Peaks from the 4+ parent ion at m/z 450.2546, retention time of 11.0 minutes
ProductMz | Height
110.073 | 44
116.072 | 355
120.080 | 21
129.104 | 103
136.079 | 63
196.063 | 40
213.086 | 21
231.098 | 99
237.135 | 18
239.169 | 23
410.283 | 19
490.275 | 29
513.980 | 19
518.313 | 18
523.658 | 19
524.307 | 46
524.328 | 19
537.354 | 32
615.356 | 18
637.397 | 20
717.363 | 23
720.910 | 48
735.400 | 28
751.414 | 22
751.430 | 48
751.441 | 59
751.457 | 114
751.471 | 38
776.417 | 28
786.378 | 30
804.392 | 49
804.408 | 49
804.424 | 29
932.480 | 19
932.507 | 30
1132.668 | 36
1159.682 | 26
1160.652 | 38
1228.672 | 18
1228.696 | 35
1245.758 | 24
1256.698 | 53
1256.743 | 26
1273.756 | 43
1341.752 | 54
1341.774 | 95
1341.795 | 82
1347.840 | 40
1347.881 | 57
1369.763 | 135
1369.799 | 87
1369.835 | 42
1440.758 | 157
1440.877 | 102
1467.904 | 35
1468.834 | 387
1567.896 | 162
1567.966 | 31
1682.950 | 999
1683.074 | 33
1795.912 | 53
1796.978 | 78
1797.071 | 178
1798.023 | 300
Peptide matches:
1) LFRENGSKPRAIVVDP (prob. 99%)
Monoisotopic mass: 1796.9897 Da
Precursor mass error: -0.2 ppm
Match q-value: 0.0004
Protein: Low-density lipoprotein receptor (LDLR, P01130)
Organism: Homo sapiens
Neutral mass: 1796.989 Da
Residues whose order the peaks leave open: L1-G6, P9-A11
Peak identities: 1682.95 [b15], 1468.83 [b13], 116.07 [y1], 1567.90 [b14], 1369.76 [b12], 231.10 [y2], 1341.77 [a12], 751.44 [y7-H2O], 1256.70 [b11], 804.39 [b7], 524.31 [y5-H2O], 932.51 [b8], 786.38 [b7-H2O], 490.28 [b13³⁺], 717.36 [b6], 120.08 [immonium F], 213.09 [y2-H2O]

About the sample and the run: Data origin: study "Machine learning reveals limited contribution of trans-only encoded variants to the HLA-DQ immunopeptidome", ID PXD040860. The sample under study is from Homo sapiens. The sample: run type: fraction series; strain: IHW09090; material: HLA-homozygous B lymphoblastoid cells; medium: RPMI with 15% fetal bovine serum and sodium pyruvate; extract: HLA-DQ-bound peptides (SPVL3 antibody affinity eluate); fraction: RP-HPLC fraction 20. These are peptides measured without any protease digest. Spectrometer: TripleTOF 5600.